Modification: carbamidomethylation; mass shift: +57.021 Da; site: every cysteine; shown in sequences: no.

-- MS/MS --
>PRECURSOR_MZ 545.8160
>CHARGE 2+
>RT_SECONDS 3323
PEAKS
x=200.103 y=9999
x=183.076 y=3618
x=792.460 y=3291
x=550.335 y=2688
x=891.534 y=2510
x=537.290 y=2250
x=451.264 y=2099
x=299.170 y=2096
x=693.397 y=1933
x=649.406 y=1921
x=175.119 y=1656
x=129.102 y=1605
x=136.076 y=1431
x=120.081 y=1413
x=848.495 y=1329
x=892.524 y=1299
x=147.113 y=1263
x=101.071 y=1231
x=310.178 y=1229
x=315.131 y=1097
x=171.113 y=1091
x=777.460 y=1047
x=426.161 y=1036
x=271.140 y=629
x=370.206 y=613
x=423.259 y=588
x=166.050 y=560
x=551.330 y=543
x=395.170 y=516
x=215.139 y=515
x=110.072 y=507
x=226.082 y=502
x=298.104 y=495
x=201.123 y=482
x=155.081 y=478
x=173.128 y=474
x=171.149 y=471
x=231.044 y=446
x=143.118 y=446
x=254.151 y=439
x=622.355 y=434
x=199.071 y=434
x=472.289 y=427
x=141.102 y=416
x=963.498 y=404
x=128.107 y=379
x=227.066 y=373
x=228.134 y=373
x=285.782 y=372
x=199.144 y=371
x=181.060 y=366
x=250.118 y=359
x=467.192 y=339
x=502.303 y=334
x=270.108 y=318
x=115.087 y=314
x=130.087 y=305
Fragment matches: y1 (147.11), y2 (310.18), y3 (423.26), y5 (622.36), y6 (693.40), y7 (792.46), y8 (891.53), b2 (200.10), b3 (299.17), y1-H2O (129.10), y1-NH3 (130.09), b2-NH3 (183.08), b5-H2O (451.26), VA-CO internal (143.12), VA internal (171.11), VV-CO internal (171.15), VV internal (199.14), QV internal (228.13), AAQ internal (271.14), VAAQ internal (370.21), imm. Q (101.07), imm. Y (136.08)
First choice: AQVVAAQIYK, 99%
Mods: none
Mass error: -0.7 ppm
Intensity explained: 59%
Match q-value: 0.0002
Precursor neutral mass: 1089.617 Da
Residues the ladder does not order: A1-Q2, A6-Q7

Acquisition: Protein digestion was performed with trypsin. Instrument: Q Exactive HF; fragmentation: HCD.